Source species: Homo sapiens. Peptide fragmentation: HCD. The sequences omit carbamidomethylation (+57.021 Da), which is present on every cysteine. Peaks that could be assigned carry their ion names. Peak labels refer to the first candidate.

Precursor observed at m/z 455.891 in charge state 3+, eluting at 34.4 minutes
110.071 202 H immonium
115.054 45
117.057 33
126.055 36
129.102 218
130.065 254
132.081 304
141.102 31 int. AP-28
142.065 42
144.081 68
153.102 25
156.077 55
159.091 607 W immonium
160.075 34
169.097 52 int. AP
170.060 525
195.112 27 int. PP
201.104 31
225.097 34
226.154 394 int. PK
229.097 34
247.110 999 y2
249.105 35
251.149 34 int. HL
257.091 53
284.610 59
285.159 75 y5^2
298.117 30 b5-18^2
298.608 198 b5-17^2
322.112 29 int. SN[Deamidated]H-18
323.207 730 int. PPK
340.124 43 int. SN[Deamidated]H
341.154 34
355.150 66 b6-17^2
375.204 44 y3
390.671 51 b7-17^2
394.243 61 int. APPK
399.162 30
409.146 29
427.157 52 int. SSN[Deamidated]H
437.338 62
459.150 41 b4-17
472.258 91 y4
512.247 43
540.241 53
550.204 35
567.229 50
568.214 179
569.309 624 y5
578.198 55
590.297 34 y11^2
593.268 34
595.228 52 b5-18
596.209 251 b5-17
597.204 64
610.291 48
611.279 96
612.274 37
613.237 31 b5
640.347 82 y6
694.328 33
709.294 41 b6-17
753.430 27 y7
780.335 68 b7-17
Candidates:
1) WSSN[Deamidated]HLAPPKPM (confidence 99%)
Mods: deamidation on N4 | Molecular formula: C62H92N16O17S | Matched intensity: 65% | Bond coverage: 7 of 11 | Observed mass: 1364.651 Da | Order taken from the database: S2-H5, P11-M12